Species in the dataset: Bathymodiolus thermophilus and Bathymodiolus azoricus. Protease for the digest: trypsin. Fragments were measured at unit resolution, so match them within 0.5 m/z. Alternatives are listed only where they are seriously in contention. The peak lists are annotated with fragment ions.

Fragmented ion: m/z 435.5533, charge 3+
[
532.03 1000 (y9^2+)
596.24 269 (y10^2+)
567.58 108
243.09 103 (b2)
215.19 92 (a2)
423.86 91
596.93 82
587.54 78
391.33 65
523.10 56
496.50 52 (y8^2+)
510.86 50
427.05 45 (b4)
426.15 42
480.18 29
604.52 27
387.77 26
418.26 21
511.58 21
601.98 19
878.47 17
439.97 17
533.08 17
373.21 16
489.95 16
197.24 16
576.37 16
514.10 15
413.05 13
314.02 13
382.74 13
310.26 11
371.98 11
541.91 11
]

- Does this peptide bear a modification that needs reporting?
  No, there is none to report.

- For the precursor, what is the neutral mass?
  That works out to 1303.638 Da: (m/z − 1.00728) × 3.

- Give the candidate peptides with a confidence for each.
  LEALNSTEHYK [99%]